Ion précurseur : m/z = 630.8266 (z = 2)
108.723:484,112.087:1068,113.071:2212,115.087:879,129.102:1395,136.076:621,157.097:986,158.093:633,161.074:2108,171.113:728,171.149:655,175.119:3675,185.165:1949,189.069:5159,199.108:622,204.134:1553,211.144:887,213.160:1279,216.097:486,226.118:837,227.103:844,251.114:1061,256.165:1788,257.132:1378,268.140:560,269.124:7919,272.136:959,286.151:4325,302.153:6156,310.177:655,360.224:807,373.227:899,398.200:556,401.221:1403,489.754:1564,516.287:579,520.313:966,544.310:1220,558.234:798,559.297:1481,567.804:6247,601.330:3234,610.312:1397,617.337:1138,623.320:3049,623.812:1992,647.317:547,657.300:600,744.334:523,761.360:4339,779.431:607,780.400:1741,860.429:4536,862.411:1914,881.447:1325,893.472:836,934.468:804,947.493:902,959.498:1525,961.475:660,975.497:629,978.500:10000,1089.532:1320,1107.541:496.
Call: GMLVVC[+57.0215]GPSGVGK
Reliability: near certain, 99%
PTMs: carbamidomethylation on C6
Intensity explained: 31%
Bonds covered: 8 of 12
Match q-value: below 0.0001
Protein match: Guanylate kinase 1 (CHLRE_08g377350v5, A0A2K3DHS7)
Protein positions: 759-771
Organism: Chlamydomonas reinhardtii
Stretches of unproven order: G1-M2, P8-S9, G10-V11, G12-K13
Fragment assignments:
108.723:484 (unknown),112.087:1068 (unknown),113.071:2212 (unknown),115.087:879 (unknown),129.102:1395 (y1-H2O+),136.076:621 (unknown),157.097:986 (unknown),158.093:633 (unknown),161.074:2108 (a2+),171.113:728 (unknown),171.149:655 (unknown),175.119:3675 (unknown),185.165:1949 (unknown),189.069:5159 (b2+),199.108:622 (unknown),204.134:1553 (y2+),211.144:887 (unknown),213.160:1279 (unknown),216.097:486 (unknown),226.118:837 (unknown),227.103:844 (unknown),251.114:1061 (unknown),256.165:1788 (unknown),257.132:1378 (unknown),268.140:560 (unknown),269.124:7919 (unknown),272.136:959 (unknown),286.151:4325 (unknown),302.153:6156 (b3+),310.177:655 (unknown),360.224:807 (y4+),373.227:899 (a4+),398.200:556 (int PSGVG),401.221:1403 (b4+),489.754:1564 (unknown),516.287:579 (unknown),520.313:966 (unknown),544.310:1220 (y6+),558.234:798 (unknown),559.297:1481 (unknown),567.804:6247 (unknown),601.330:3234 (y7+),610.312:1397 (unknown),617.337:1138 (unknown),623.320:3049 (unknown),623.812:1992 (unknown),647.317:547 (unknown),657.300:600 (unknown),744.334:523 (y8-NH3+),761.360:4339 (y8+),779.431:607 (unknown),780.400:1741 (unknown),860.429:4536 (y9+),862.411:1914 (unknown),881.447:1325 (unknown),893.472:836 (unknown),934.468:804 (unknown),947.493:902 (unknown),959.498:1525 (y10+),961.475:660 (unknown),975.497:629 (unknown),978.500:10000 (unknown),1089.532:1320 (unknown),1107.541:496 (unknown).

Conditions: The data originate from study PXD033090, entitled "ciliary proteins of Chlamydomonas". This one is from Chlamydomonas reinhardtii. Experimental condition: strain: 21gr (CC-1690, mt+); genotype: wild type; material: cilia. Enzyme used for proteolysis: trypsin. Fragmentation was carried out by HCD, with Q Exactive HF as the instrument.